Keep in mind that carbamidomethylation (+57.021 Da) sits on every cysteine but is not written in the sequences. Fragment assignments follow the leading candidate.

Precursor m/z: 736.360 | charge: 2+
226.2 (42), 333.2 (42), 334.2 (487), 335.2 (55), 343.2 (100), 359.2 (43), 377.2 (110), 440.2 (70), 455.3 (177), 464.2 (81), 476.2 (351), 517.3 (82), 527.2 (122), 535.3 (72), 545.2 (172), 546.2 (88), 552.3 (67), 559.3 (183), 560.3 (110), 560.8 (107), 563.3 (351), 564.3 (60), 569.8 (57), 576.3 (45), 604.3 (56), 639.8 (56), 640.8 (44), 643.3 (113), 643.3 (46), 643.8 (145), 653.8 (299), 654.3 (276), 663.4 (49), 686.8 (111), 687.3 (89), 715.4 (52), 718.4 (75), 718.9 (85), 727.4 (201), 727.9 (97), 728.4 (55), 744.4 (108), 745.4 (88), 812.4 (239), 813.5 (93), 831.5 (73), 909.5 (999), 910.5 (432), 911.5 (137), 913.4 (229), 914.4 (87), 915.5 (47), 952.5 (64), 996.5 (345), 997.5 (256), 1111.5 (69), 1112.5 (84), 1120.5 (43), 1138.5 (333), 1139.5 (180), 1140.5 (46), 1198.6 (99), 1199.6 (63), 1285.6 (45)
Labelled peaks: y8 (909.5), y3 (334.2), y8 isotope (910.5), b6 (563.3), b5 (476.2), y9 (996.5), b11 (1138.5), b13++ (653.8), y9 isotope (997.5), y7 (812.4), b9 (913.4), precursor-H2O++ (727.4), y5 (559.3), b11 isotope (1139.5), y8++ (455.3), b6-H2O (545.2), y12++ (643.3), y13++ (686.8), b4-H2O (343.2), y11 (1198.6), y7 isotope (813.5), b9 isotope (914.4), a6 (535.3), y10 (1111.5), y11 isotope (1199.6), b6 isotope (564.3), b11++ (569.8), y6 (715.4), y12 (1285.6), b11-H2O (1120.5), a4 (333.2)
Possible identities: {"VSSSDSPPRPQPAF": "99%"}
Formula: C64H98N18O22
Cleavages seen: 11 of 13
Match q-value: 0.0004
Source protein: Reticulon-4 (RTN4, Q9NQC3)
Protein's organism: Homo sapiens
Stretches of unproven order: P10-Q11, P12-A13

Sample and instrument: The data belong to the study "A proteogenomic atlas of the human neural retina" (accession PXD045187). Organism: Homo sapiens. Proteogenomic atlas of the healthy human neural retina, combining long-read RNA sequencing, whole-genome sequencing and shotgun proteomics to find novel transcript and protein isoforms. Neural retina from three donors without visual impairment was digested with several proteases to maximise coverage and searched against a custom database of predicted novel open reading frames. Sample details: material: neural retina; clinical group: healthy (no visual impairment). Cleaved with chymotrypsin. The mass spectrometer used for acquisition was timsTOF Pro 2. Fragments were measured at unit resolution, so match them within 0.5 m/z.